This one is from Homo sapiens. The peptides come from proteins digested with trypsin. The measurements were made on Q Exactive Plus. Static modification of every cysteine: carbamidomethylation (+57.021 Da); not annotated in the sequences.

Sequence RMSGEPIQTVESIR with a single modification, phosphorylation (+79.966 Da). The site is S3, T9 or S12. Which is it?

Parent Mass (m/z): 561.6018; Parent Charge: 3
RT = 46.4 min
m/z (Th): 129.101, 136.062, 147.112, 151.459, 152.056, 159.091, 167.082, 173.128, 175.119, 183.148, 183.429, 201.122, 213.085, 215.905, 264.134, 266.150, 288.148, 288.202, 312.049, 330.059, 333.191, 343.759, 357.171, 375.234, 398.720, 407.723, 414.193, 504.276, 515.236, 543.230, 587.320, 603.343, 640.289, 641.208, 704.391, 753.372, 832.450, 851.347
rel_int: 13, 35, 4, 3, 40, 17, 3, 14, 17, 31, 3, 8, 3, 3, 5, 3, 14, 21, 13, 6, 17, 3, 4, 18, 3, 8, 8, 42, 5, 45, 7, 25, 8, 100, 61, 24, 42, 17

Judged by b5 at 641.208, y6 at 704.391 and y7 at 832.450, the fit is to S3 and not to T9. The site that agrees with b5 at 641.208, y6 at 704.391 and y7 at 832.450 is S3 and not S12. The modification sits at S3, so the peptide is RMS(+79.97)GEPIQTVESIR.

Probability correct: 0.99
Assignments:
173.128	internal-TV-CO
175.119	y1
201.122	internal-TV
288.148	b2
288.202	y2
357.171	b3-H3PO4
375.234	y3
407.723	y7-H2O++
414.193	b4-H3PO4
504.276	y4
543.230	b5-H3PO4
603.343	y5
640.289	b6-H3PO4
641.208	b5
704.391	y6
753.372	b7-H3PO4
832.450	y7
851.347	b7